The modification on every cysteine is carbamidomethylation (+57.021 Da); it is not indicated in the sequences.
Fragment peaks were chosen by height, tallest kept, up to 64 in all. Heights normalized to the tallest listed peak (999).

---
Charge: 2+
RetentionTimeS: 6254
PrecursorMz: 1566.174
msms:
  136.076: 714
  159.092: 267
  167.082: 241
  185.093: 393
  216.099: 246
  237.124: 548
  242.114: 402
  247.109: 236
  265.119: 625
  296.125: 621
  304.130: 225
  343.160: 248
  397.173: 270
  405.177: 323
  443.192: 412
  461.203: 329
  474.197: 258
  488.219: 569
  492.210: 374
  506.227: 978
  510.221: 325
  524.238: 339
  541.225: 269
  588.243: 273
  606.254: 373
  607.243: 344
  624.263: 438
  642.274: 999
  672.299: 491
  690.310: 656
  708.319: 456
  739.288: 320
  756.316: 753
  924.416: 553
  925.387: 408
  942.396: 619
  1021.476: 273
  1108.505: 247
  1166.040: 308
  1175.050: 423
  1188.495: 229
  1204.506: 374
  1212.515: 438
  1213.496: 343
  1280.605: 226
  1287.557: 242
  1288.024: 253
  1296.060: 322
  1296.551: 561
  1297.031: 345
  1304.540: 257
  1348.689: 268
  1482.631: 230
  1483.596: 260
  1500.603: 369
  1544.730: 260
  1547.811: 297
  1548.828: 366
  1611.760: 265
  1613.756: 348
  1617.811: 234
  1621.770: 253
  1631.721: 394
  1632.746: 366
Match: YTGTTPSPPPGSHYTSPSENMWNTGSTYN
Match confidence: 90%
Modifications: none | Molecular formula: C136H191N35O49S | Intensity explained: 57% | Bond coverage: 11 of 28 | Neutral mass: 3130.333 Da
Fragment ions: 136.076 = Imm-Y | 159.092 = Imm-W | 167.082 = int PS-H2O | 185.093 = int PS | 216.099 = int NT | 237.124 = a2 | 242.114 = int PGS | 247.109 = b2-H2O | 265.119 = b2 | 296.125 = y2 | 304.130 = b3-H2O | 397.173 = y3 | 405.177 = b4-H2O | 506.227 = b5-H2O | 524.238 = b5 | 541.225 = y5 | 624.263 = y6-H2O | 642.274 = y6 | 690.310 = b7-H2O | 708.319 = b7 | 739.288 = y7-NH3 | 756.316 = y7 | 942.396 = y8 | 1212.515 = y22 2+ | 1280.605 = b13 | 1287.557 = b24-NH3 2+ | 1296.060 = b24 2+ | 1296.551 = b24 2+ iso1 | 1304.540 = y24 2+ | 1483.596 = y13-NH3 | 1500.603 = y13 | 1631.721 = b16

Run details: Species sampled: Homo sapiens. Fragmentation method: HCD.